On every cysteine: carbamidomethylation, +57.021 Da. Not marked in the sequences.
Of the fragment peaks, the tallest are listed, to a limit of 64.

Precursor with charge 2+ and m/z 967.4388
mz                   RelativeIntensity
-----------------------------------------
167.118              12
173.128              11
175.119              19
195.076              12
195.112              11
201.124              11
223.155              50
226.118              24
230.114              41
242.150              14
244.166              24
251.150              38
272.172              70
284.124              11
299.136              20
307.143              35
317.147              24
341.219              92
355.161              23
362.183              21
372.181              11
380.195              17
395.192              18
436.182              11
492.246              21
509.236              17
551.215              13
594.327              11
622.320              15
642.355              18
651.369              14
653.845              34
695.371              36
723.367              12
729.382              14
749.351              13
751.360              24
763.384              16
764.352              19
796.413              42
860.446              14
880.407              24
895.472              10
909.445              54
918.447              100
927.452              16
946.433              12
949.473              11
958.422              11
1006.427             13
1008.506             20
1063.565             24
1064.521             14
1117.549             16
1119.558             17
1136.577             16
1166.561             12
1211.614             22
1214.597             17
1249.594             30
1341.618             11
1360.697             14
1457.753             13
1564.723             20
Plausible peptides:
#1 EDGIDAVEVAADRPGS(ph)PR [0.90]
Modified residues: phosphorylation on S16
Formula: C76H125N24O33P
Monoisotopic mass: 1932.8578 Da
Matched intensity: 26%
Bonds covered: 5 of 17
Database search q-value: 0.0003
From protein: Splicing regulator SDE2 (Sde2, Q8K1J5)
Protein positions: 254-271
Precursor neutral mass: 1932.863 Da
Residues whose order the peaks leave open: E1-V9, A10-D12, P14-S16
What each peak is:
175.119,y1
242.150,internal-VAA
272.172,y2
651.369,y6-H3PO4
653.845,y13-H3PO4^2
749.351,y6
796.413,y16-H3PO4^2
918.447,parent-H3PO4^2
958.422,parent-H2O^2
1006.427,y9
1136.577,y11-H3PO4
1341.618,b13
1564.723,b16-H3PO4

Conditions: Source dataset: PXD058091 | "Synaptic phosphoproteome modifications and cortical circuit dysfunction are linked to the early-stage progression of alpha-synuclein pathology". Species sampled: Mus musculus. Sample details: strain: C57; material: sensorimotor cortex homogenate; treatment: alpha-synuclein preformed fibrils; time: 3 months post-injection; extract: phosphopeptide enrichment (PolyMAC). The digestion used trypsin. Instrument = Orbitrap Fusion Lumos; fragmentation = HCD.